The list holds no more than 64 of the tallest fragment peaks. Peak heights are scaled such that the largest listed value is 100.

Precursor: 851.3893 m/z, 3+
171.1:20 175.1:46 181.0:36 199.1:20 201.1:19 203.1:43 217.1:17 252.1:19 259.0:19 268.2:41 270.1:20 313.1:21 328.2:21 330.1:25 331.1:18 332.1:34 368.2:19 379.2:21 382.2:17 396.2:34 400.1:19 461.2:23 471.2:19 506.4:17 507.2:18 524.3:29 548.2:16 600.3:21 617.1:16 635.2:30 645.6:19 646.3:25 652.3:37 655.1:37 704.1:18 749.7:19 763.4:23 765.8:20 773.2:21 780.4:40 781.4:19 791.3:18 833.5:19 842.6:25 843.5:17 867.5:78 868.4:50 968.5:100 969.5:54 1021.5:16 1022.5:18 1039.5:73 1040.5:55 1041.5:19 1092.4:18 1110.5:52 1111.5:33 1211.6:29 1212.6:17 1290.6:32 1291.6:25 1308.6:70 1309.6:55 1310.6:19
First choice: MAEESSSSSSSSSPTAATSQQQQLK[Label:13C(6)15N(2)]
Certainty: 99%
PTMs: a heavy SILAC label on K25 | Formula: C93[13C]6H166N28[15N]2O46S | Cleavages seen: 16 of 24 | From protein: Cullin-4B (CUL4B, Q13620) | Residues: 134-158 | Order taken from the database: M1-A2, L24-K25
Assignments:
968.5: y8
867.5: y7
1039.5: y9
1308.6: y12
1040.5: y9 isotope
1309.6: y12 isotope
969.5: y8 isotope
1110.5: y10
868.4: y7 isotope
175.1: a2
203.1: b2
268.2: y2
780.4: y6
655.1: y12++
652.3: y5
396.2: y3
332.1: b3
1111.5: y10 isotope
635.2: b6
524.3: y4
1211.6: y11
461.2: b4
763.4: y6-NH3
379.2: y3-NH3
781.4: y6 isotope
1022.5: y9-NH3
704.1: b7-H2O
791.3: b8-H2O
507.2: y4-NH3
1212.6: y11 isotope
506.4: y4-H2O
617.1: b6-H2O
1021.5: y9-H2O
548.2: b5

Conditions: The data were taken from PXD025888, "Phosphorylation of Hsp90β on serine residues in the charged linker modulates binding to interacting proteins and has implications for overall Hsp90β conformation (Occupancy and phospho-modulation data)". The biological source of the sample is Homo sapiens. Acquisition was done on Orbitrap Fusion. Fragment m/z values are accurate only to about 0.5.